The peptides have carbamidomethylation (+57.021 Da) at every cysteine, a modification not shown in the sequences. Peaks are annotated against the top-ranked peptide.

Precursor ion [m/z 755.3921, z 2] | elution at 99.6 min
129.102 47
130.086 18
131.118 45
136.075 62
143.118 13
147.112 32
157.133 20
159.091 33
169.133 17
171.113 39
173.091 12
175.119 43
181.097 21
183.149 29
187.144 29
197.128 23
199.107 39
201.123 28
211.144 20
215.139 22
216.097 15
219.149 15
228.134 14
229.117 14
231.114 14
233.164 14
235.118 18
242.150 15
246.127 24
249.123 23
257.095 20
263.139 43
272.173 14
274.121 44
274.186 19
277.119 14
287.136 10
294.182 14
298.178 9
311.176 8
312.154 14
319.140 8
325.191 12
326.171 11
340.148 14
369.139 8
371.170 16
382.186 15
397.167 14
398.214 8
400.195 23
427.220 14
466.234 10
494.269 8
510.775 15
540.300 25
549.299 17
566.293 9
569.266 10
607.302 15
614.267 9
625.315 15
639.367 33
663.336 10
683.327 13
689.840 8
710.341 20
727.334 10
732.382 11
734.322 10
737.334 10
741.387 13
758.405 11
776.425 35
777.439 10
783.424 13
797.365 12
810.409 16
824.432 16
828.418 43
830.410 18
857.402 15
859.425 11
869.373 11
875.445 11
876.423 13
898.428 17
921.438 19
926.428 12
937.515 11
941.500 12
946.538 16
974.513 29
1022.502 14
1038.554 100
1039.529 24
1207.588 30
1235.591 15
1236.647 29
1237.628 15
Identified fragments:
mz,ion
1038.55,y9
274.12,b2
828.42,y7
263.14,y2
639.37,int PLSEIV
1236.65,y11
540.30,int PLSEI
246.13,a2
400.20,y3
898.43,b8
371.17,b3
810.41,y7-H2O
625.32,int PTPLSE
510.78,y9-H2O²⁺
382.19,y3-H2O
741.39,y6
941.50,y8
569.27,b5
689.84,y12-H2O²⁺
Proposed peptides: {"LCPTPLSEIVHPF": "99%"}
Modifications: only the fixed ones; Error: -0.1 ppm; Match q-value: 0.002; Cleavage: one end was not made by the enzyme; Residues whose order the peaks leave open: L1-C2, I9-V10, P12-F13

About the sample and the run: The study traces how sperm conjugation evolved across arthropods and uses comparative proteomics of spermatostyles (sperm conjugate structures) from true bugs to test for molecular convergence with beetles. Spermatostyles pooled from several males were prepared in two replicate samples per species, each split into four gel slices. The sample: organism: Cuerna striata; material: spermatostyles (pooled from several males); extract: SDS-PAGE gel slice, in-gel tryptic digest; fraction: gel slice 3. The digesting enzyme was trypsin. Measured on Orbitrap Fusion Lumos.